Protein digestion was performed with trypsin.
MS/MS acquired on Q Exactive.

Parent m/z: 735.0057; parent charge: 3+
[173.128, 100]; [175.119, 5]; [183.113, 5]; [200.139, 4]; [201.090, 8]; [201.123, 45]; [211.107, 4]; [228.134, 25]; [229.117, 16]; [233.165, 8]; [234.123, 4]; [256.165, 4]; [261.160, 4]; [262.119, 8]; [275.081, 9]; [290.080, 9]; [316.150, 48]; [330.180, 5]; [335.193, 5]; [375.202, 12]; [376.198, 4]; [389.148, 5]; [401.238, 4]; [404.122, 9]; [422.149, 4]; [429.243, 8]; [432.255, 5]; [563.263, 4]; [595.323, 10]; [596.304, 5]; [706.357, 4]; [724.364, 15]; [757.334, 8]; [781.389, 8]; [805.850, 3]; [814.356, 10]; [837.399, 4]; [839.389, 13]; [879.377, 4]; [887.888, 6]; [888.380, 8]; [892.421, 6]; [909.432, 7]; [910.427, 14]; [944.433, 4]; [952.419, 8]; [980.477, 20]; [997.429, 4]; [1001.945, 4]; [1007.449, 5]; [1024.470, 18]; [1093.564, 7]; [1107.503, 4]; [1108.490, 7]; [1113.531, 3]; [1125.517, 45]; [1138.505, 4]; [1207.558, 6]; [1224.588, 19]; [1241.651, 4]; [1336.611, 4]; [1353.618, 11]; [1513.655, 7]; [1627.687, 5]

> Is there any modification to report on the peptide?
Yes, record carbamidomethylation on C7.

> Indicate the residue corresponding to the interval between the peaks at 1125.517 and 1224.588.
The gap comes to 99.071. The residue that fits is valine (V), residue mass 99.068.

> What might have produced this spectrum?
SLDLFNC(cam)EVTNADEYREK [secure, 99%]

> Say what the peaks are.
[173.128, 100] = a(2)+; [175.119, 5] = unassigned; [183.113, 5] = b(2)-H2O+; [200.139, 4] = unassigned; [201.090, 8] = unassigned; [201.123, 45] = b(2)+; [211.107, 4] = unassigned; [228.134, 25] = unassigned; [229.117, 16] = internal-LD; [233.165, 8] = internal-LF-CO; [234.123, 4] = internal-FN-CO; [256.165, 4] = unassigned; [261.160, 4] = internal-LF; [262.119, 8] = internal-FN; [275.081, 9] = internal-NC(cam); [290.080, 9] = internal-C(cam)E; [316.150, 48] = b(3)+; [330.180, 5] = unassigned; [335.193, 5] = unassigned; [375.202, 12] = internal-LFN; [376.198, 4] = unassigned; [389.148, 5] = internal-C(cam)EV; [401.238, 4] = unassigned; [404.122, 9] = internal-NC(cam)E; [422.149, 4] = internal-FNC(cam); [429.243, 8] = unassigned; [432.255, 5] = y(3)+; [563.263, 4] = y(9)++; [595.323, 10] = y(4)+; [596.304, 5] = unassigned; [706.357, 4] = y(5)-H2O+; [724.364, 15] = y(5)+; [757.334, 8] = y(12)++; [781.389, 8] = unassigned; [805.850, 3] = unassigned; [814.356, 10] = y(13)++; [837.399, 4] = unassigned; [839.389, 13] = y(6)+; [879.377, 4] = y(14)-NH3++; [887.888, 6] = y(14)++; [888.380, 8] = unassigned; [892.421, 6] = y(7)-H2O+; [909.432, 7] = unassigned; [910.427, 14] = y(7)+; [944.433, 4] = y(15)++; [952.419, 8] = unassigned; [980.477, 20] = unassigned; [997.429, 4] = unassigned; [1001.945, 4] = y(16)++; [1007.449, 5] = y(8)-NH3+; [1024.470, 18] = y(8)+; [1093.564, 7] = unassigned; [1107.503, 4] = y(9)-H2O+; [1108.490, 7] = y(9)-NH3+; [1113.531, 3] = unassigned; [1125.517, 45] = y(9)+; [1138.505, 4] = unassigned; [1207.558, 6] = y(10)-NH3+; [1224.588, 19] = y(10)+; [1241.651, 4] = unassigned; [1336.611, 4] = y(11)-NH3+; [1353.618, 11] = y(11)+; [1513.655, 7] = y(12)+; [1627.687, 5] = unassigned

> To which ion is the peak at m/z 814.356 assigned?
The peak at m/z 814.356 is assigned to y(13)++, which represents the last 13 residues (NCEVTNADEYREK), charge 2+.

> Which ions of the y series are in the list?
y3, y4, y5, y6, y7, y8, y9, y10, y11, y12, y13, y14, y15 and y16.